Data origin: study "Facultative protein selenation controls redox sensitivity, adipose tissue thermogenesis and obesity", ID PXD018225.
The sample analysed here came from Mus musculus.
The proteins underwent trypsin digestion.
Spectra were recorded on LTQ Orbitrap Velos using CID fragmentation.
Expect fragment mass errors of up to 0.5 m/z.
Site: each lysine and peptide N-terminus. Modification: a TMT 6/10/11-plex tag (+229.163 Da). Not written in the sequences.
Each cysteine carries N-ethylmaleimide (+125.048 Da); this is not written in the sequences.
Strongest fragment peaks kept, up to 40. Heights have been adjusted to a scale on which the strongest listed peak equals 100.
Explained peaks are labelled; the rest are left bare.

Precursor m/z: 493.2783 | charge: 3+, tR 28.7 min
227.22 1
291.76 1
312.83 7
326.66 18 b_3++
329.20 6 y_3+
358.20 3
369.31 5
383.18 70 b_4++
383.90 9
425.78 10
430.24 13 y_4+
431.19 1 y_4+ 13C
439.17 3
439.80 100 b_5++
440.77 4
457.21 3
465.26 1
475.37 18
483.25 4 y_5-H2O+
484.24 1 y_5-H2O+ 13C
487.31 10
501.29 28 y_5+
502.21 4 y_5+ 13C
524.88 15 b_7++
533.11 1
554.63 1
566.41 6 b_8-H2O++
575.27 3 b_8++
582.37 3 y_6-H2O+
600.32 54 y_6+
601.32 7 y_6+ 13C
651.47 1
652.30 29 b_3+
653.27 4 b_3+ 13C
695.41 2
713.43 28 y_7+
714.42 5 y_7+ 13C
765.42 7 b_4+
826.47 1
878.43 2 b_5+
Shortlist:
- GCHLLVATPGR: 0.99
Precursor mass error: +3.8 ppm
Intensity explained: 83%
Stretches of unproven order: G1-H3, P9-R11